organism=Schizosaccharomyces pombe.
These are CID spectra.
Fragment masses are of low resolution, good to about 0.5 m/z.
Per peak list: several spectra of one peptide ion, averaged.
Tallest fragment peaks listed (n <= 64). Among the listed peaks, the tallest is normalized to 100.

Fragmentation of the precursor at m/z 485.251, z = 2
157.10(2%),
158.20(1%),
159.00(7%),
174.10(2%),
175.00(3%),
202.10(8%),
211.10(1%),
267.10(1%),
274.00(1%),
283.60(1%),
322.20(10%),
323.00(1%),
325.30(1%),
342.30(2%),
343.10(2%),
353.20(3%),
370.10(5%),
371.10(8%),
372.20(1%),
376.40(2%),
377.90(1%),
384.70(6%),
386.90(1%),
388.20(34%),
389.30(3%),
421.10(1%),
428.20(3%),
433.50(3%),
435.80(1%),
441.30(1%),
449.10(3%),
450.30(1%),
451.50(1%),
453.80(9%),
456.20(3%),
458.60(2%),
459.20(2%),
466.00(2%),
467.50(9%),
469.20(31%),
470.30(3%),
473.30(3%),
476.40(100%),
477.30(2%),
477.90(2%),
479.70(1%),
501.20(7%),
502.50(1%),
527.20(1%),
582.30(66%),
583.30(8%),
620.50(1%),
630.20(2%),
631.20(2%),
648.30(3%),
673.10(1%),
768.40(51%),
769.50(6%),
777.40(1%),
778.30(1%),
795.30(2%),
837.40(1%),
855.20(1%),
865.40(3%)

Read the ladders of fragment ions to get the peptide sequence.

A precursor at m/z 485.251 with charge 2+ means a neutral mass of 968.487 Da.

In the y series, reading runs from the C-terminus and begins at water plus a proton (19.018):
y1 175.00: +155.98 = R
y2 322.20: +147.20 = F
y3 469.20: +147.00 = F
y4 582.30: +113.10 = L/I
y5 768.40: +186.10 = W
From the final y ion to the whole peptide (MH+): 201.09 = tentatively N + S, order unknown

Series: b; read from: N-terminus; start: a proton (1.007):
b2 202.10: +201.09 = tentatively N + S, order unknown
b3 388.20: +186.10 = W
b4 501.20: +113.00 = L/I
b5 648.30: +147.10 = F
Going from the last b ion to the whole peptide (MH+ minus water): 303.18 = tentatively F + R, or M(+15.99) + R, order unknown

The steps fix (201.09 Da)WLFFR, where a mass stands for residues that they leave open. Each L may be isoleucine.

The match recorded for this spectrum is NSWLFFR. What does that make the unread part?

201.09: NS, 201.075 by calculation
Its calculated mass is 968.487 Da, and the precursor gives 968.487.

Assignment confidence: confident, 99%
Peak identities:
  159.00 W immonium
  174.10 a2
  175.00 y1
  202.10 b2
  322.20 y2
  370.10 b3-H2O
  371.10 b3-NH3
  372.20 b3-NH3 isotope
  384.70 y5++
  388.20 b3
  389.30 b3 isotope
  428.20 y6++
  469.20 y3
  470.30 y3 isotope
  473.30 a4
  476.40 precursor-H2O++
  501.20 b4
  582.30 y4
  583.30 y4 isotope
  631.20 b5-NH3
  648.30 b5
  768.40 y5
  769.50 y5 isotope